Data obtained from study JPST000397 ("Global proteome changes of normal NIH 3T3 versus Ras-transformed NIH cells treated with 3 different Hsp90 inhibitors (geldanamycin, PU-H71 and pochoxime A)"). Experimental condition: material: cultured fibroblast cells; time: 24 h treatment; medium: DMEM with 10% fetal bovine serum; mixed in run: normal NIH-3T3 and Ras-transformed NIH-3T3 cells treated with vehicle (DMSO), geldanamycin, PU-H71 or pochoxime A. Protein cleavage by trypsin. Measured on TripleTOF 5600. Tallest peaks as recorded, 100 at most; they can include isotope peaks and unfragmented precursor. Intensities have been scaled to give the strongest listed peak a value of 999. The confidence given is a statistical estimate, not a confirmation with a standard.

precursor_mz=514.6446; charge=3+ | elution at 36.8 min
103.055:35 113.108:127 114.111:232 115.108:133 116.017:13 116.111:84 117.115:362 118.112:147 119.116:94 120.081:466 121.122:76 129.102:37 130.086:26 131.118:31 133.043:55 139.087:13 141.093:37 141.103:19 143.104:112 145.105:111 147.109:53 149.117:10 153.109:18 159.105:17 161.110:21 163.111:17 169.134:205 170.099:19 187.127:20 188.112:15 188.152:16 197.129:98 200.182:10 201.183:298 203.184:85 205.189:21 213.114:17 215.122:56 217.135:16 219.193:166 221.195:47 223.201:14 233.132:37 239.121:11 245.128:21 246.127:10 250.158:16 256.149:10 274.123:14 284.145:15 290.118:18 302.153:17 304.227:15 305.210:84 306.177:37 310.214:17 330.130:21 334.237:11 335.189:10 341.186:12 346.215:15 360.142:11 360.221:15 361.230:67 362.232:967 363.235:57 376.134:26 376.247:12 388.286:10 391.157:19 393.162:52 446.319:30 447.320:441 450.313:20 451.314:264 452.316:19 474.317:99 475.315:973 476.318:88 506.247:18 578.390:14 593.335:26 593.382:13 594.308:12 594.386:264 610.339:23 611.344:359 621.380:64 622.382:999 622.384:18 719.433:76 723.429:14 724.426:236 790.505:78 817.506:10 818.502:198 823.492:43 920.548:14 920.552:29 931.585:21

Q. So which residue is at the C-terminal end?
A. Lysine, i.e. K.

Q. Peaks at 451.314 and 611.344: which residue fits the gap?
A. The observed gap, 160.030, agrees with the residue mass of cysteine (C) with carbamidomethylation, 160.031.

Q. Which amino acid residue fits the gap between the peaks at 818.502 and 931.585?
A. A residue mass of 113.084, that of leucine or isoleucine (L/I), matches the observed gap of 113.083.

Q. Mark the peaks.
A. 451.314: y1 +K[iTRAQ8plex], 611.344: y2 +C[Carbamidomethyl], 306.177: y2++, 724.426: y3 +L, 823.492: y4 +V, 920.552: y5 +P, 362.232: b1 +[iTRAQ8plex]-G, 475.315: b2 +I, 622.382: b3 +F, 719.433: b4 +P, 818.502: b5 +V, 931.585: b6 +L, 593.335: y2-H2O, 334.237: a1, 447.320: a2, 594.386: a3, 790.505: a5, 169.134: PV-CO internal, 197.129: PV internal, 245.128: FP internal, 133.043: immonium C(cam), 305.210: whole tag, 113.108: reporter ion, 114.111: reporter ion, 115.108: reporter ion, 116.111: reporter ion, 117.115: reporter ion, 118.112: reporter ion, 119.116: reporter ion, 121.122: reporter ion, 363.235: b1 13C, 452.316: y1 13C, 476.318: b2 13C

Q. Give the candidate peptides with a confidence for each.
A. [iTRAQ8plex]-GIFPVLC[Carbamidomethyl]K[iTRAQ8plex] - 99%

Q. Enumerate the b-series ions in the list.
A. b1, b2, b3, b4, b5 and b6.